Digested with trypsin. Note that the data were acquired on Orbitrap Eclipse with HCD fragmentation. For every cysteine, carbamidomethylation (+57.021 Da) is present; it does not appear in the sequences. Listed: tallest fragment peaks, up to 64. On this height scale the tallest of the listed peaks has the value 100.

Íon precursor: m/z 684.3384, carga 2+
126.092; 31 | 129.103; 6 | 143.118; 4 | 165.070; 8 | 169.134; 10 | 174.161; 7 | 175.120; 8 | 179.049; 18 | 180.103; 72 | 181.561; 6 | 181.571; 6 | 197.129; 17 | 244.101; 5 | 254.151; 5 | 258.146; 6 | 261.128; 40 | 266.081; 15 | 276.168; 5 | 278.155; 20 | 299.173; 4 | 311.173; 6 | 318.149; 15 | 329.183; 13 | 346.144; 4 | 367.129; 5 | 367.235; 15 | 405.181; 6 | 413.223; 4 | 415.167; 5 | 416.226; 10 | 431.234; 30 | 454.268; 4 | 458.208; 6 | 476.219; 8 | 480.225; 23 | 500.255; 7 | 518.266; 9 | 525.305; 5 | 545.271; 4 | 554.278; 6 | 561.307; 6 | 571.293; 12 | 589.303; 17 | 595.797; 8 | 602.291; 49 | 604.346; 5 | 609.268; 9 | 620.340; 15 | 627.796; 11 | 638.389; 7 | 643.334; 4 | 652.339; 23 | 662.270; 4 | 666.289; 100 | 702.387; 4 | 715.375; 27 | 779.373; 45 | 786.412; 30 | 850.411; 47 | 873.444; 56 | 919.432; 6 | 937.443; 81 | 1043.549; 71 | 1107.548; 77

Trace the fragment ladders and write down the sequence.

Charge 2+ and m/z 684.3384 put the neutral mass of the precursor at 1366.662 Da.

The y series is read from the C-terminus and starts from water plus a proton (19.018):
y1 175.120: +156.102 = R
y2 276.168: +101.048 = T
y4 480.225: +204.057 = a gap consistent with G + M(+15.99)
y5 609.268: +129.043 = E
y6 666.289: +57.021 = G
y7 779.373: +113.084 = L/I
y8 850.411: +71.038 = A
y9 937.443: +87.032 = S
y ion 1107.548: +170.105 = a gap consistent with A + V, or G + L/I
Going from the last y ion to the whole peptide (MH+): 260.12 = a gap consistent with L/I + M(+15.99), or P + Y

From a start of one proton (1.007), the b ions read from the N-terminal end:
b2 261.128: +260.121 = a gap consistent with L/I + M(+15.99), or P + Y
b ion 431.234: +170.106 = a gap consistent with A + V, or G + L/I
b ion 518.266: +87.032 = S
b ion 589.303: +71.037 = A
b ion 702.387: +113.084 = L/I

The steps fix <260.121><170.106>SALGE<204.057>TR, where a mass stands for residues that they leave open. L stands for leucine or isoleucine, which have the same mass.

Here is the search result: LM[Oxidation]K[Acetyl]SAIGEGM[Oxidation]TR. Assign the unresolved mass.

260.121 Da is LM[Oxidation], whose residues add up to 260.119.
170.106 Da is K[Acetyl], whose residues add up to 170.106.
204.057 Da is GM[Oxidation], whose residues add up to 204.057.
The whole peptide comes to 1366.658 Da, against 1366.662 measured.

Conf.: 0.99
What each peak is: 175.12 y1; 276.17 y2; 480.23 y4; 609.27 y5; 666.29 y6; 779.37 y7; 850.41 y8; 937.44 y9; 1107.55 y10; 554.28 y10^2+; 627.80 y11^2+; 261.13 b2; 431.23 b3; 518.27 b4; 589.30 b5; 702.39 b6; 416.23 y4-CH4SO; 602.29 y6-CH4SO; 715.38 y7-CH4SO; 786.41 y8-CH4SO; 873.44 y9-CH4SO; 919.43 y9-H2O; 1043.55 y10-CH4SO; 545.27 y10-H2O^2+; 595.80 y11-CH4SO^2+; 197.13 b2-CH4SO; 367.24 b3-CH4SO; 413.22 b3-H2O; 454.27 b4-CH4SO; 500.26 b4-H2O; 525.31 b5-CH4SO; 571.29 b5-H2O; 638.39 b6-CH4SO; 561.31 a5; 652.34 parent-CH4SO^2+; 258.15 int K[Acetyl]S; 311.17 int K[Acetyl]SA-H2O; 318.15 int M[Oxidation]K[Acetyl]; 329.18 int K[Acetyl]SA; 405.18 int M[Oxidation]K[Acetyl]S; 476.22 int M[Oxidation]K[Acetyl]SA; 126.09 K(ac)-NH3 immonium; 143.12 K(ac) immonium